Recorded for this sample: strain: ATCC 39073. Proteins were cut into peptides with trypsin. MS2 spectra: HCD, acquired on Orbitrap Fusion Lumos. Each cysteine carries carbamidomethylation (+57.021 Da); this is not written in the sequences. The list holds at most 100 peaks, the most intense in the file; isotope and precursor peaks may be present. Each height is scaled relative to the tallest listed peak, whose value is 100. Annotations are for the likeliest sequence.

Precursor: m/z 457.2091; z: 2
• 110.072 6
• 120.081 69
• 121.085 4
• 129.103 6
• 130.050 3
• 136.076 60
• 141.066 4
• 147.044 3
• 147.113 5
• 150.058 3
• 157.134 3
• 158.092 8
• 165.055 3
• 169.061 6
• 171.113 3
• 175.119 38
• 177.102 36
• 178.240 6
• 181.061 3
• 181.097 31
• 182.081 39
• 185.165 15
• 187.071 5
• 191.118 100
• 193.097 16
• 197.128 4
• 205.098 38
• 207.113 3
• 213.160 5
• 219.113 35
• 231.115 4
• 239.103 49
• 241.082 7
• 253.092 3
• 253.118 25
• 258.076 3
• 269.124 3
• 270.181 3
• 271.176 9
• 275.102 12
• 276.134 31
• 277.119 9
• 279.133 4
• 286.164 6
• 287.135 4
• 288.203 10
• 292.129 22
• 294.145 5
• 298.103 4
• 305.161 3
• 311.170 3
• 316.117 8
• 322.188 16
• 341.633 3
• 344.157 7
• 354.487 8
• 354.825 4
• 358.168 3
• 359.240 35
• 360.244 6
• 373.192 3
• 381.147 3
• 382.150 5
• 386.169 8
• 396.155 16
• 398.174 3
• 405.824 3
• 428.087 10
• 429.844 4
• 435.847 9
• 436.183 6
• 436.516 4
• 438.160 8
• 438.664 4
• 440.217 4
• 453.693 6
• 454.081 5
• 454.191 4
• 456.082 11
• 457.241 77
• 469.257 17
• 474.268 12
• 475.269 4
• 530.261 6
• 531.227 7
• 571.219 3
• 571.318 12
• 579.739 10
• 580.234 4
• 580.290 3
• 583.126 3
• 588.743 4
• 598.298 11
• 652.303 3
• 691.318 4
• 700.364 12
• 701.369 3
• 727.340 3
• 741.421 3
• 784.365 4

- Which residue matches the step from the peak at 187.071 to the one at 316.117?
  Between the peaks lies a gap of 129.046, matching glutamate (E), for which the residue mass is 129.043.

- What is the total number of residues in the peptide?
  7 amino acid residues.

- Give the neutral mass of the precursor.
  Mass (neutral) 912.404 Da, computed as (m/z − 1.00728) × 2.

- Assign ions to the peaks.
  175.119 (y1), 322.188 (y2), 469.257 (y3), 598.298 (y4), 727.340 (y5), 784.365 (y6), 187.071 (b2), 316.117 (b3), 158.092 (y1-NH3), 305.161 (y2-NH3), 580.290 (y4-H2O), 169.061 (b2-H2O), 298.103 (b3-H2O), 120.081 (imm F), 121.085 (imm F isotope)

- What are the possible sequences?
  EGEEFFR
Certainty: fairly confident

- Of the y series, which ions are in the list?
  y1, y2, y3, y4, y5 and y6.

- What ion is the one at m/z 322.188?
  m/z 322.188 is labelled y2, which refers to the last 2 residues (FR), charge 1+.

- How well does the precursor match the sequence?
  From the calculated m/z, 457.2061, an error of +6.5 ppm follows.